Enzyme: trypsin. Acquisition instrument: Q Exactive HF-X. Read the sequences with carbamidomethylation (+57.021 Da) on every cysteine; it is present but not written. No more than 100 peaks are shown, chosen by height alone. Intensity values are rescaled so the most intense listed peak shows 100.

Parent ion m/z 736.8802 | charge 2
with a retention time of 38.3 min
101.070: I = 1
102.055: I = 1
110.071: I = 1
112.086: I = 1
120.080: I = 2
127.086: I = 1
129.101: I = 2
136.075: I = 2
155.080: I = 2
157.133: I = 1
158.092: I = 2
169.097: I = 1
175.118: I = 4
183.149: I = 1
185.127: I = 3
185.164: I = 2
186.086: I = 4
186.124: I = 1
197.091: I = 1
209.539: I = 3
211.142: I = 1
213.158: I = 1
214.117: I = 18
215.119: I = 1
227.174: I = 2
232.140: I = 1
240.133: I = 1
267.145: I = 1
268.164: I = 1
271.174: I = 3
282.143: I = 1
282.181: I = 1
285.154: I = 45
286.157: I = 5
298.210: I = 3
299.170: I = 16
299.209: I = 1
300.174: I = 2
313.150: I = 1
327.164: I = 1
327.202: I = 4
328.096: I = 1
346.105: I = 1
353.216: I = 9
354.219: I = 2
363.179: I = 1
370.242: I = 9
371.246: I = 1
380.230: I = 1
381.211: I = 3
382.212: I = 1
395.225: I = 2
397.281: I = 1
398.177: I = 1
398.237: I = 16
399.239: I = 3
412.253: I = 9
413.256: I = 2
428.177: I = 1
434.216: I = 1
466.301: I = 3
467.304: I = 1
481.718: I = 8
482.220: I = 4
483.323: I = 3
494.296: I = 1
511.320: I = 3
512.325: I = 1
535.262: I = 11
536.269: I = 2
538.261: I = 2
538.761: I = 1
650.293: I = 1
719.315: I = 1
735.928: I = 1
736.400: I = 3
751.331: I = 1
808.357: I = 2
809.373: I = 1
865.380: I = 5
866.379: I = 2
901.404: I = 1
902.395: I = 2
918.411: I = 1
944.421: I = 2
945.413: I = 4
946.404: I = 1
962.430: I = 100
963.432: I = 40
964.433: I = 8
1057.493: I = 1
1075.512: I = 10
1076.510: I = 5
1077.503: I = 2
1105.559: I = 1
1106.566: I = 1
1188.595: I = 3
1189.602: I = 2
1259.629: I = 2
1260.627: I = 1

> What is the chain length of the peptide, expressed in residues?
It has 15 residues.

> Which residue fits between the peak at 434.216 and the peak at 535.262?
The spacing comes out at 101.046. That corresponds to threonine (T), residue mass 101.048.

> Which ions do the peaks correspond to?
112.09: immonium R-NH3 | 127.09: internal-PG-CO | 155.08: internal-PG | 157.13: internal-AL-CO | 158.09: y1-NH3 | 175.12: y1 | 183.15: internal-LP-CO | 185.13: internal-AL | 186.09: internal-NA | 186.12: a2 | 197.09: b2-NH3 | 211.14: internal-LP | 214.12: b2 | 215.12: b2 13C | 227.17: internal-LL | 232.14: y2 | 267.15: b3-H2O | 268.16: internal-LPG | 285.15: b3 | 286.16: b3 13C | 298.21: internal-ALL | 299.17: internal-NAL | 300.17: internal-NAL 13C | 313.15: internal-PGGT | 363.18: y3 | 370.24: a4 | 371.25: a4 13C | 380.23: b4-H2O | 381.21: b4-NH3 | 382.21: b4-NH3 13C | 398.24: b4 | 399.24: b4 13C | 412.25: internal-NALL | 413.26: internal-NALL 13C | 428.18: internal-PGGTD | 434.22: y4 | 481.72: y10++ | 482.22: y10++ 13C | 483.32: a5 | 494.30: b5-NH3 | 511.32: b5 | 512.33: b5 13C | 535.26: y5 | 536.27: y5 13C | 538.26: y11++ | 538.76: y11++ 13C | 650.29: y6 | 751.33: y7 | 808.36: y8 | 865.38: y9 | 866.38: y9 13C | 944.42: y10-H2O | 962.43: y10 | 963.43: y10 13C | 964.43: y10 13C2 | 1057.49: y11-H2O | 1075.51: y11 | 1076.51: y11 13C | 1188.60: y12 | 1189.60: y12 13C | 1259.63: y13 | 1260.63: y13 13C

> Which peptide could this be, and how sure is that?
VNALLPGGTDTAMGR 99%

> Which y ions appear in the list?
y1, y2, y3, y4, y5, y6, y7, y8, y9, y10, y11, y12 and y13.

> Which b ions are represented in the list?
b2, b3, b4 and b5.

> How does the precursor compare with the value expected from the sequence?
Calculated m/z 736.8799 implies an error of +0.4 ppm.

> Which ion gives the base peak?
It is y10 at m/z 962.430: the last 10 residues (PGGTDTAMGR), charge 1+.